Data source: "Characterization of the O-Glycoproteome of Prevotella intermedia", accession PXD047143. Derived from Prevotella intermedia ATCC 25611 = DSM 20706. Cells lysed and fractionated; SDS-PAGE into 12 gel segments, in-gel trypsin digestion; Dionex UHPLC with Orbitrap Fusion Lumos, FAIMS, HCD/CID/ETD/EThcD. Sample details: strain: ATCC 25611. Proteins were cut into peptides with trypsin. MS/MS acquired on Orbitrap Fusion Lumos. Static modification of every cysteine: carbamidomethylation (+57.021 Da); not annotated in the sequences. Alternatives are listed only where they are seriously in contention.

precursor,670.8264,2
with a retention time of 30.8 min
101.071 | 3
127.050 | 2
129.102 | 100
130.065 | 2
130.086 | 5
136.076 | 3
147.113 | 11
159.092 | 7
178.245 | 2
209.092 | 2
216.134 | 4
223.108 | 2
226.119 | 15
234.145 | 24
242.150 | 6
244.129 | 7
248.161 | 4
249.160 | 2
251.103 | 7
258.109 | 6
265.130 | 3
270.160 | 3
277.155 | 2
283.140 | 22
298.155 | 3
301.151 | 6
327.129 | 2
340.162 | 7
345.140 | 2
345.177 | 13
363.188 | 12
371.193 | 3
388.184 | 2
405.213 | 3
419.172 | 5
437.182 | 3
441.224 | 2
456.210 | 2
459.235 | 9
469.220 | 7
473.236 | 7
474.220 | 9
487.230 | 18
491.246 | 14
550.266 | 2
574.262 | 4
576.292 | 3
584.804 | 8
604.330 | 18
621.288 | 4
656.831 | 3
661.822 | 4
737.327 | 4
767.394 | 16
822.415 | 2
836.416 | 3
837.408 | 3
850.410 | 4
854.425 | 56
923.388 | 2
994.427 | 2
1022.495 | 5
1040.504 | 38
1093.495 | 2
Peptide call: GDKWSYLQESK
How sure: 99%
Modified residues: none | Formula: C60H89N15O20 | Mass error: -1.9 ppm | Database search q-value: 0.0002 | Specificity: one end was not made by the enzyme | Order not fixed by the main ion series: G1-D2
Peak identities:
129.10  y1-H2O
854.43  y7
1040.50  y8
234.15  y2
283.14  b3-H2O
487.23  b4
604.33  y5
767.39  y6
491.25  y4
345.18  y3-H2O
363.19  y3
147.11  y1
459.24  a4
474.22  y4-NH3
584.80  y9^2
159.09  imm(W)
469.22  b4-H2O
251.10  int(SY)
473.24  y4-H2O
244.13  int(DK)
301.15  b3
242.15  int(LQ)
258.11  int(QE)
130.09  y1-NH3
419.17  int(WSY-H2O)
1022.50  y8-H2O
661.82  prec-H2O^2
216.13  y2-H2O
574.26  b5
850.41  b7
737.33  b6
836.42  y7-H2O
101.07  imm(Q)
136.08  imm(Y)
371.19  int(LQE)
405.21  int(YLQ)
576.29  y9-NH3^2
437.18  int(WSY)
223.11  int(SY-CO)
345.14  int(QES)
550.27  int(WSYL)
822.42  a7
327.13  int(QES-H2O)
249.16  int(YL-CO)
277.16  int(YL)